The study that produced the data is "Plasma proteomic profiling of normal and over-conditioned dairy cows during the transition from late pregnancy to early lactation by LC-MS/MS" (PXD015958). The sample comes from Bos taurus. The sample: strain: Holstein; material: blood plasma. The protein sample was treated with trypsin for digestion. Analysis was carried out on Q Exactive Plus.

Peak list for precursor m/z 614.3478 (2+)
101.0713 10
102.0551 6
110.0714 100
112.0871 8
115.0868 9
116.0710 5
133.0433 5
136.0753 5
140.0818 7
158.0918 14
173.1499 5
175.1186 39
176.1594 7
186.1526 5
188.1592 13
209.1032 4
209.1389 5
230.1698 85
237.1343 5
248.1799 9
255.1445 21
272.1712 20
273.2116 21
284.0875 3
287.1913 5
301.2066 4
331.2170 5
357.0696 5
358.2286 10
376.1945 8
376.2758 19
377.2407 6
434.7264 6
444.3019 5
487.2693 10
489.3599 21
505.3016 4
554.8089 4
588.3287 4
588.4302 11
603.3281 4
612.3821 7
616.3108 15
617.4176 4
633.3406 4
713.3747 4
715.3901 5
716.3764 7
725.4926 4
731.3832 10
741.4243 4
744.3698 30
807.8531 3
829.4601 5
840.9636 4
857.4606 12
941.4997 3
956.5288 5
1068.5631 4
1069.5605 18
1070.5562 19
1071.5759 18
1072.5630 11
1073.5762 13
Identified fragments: 175.1186 = y_1; 272.1712 = y_2; 612.3821 = y_5; 741.4243 = y_6; 941.4997 = y_8; 287.1913 = b_1; 358.2286 = b_2; 487.2693 = b_3; 616.3108 = b_4; 744.3698 = b_5; 857.4606 = b_6; 956.5288 = b_7; 158.0918 = y_1-NH3; 255.1445 = y_2-NH3; 716.3764 = a_5; 829.4601 = a_6; 101.0713 = Q immonium; 102.0551 = E immonium; 112.0871 = R-NH3 immonium; 230.1698 = whole tag
First choice: (+229.16)-GAEEQLVPR (confident, 99%)
Modified residues: a TMT 6/10/11-plex tag on the N-terminus | Chemical formula: C50[13C]4H91N14[15N]O17 | Monoisotopic mass: 1226.6822 Da | Bonds covered: 8 of 8 | Taxon: Bos taurus | Observed mass: 1226.681 Da | Order not shown by the fragments: none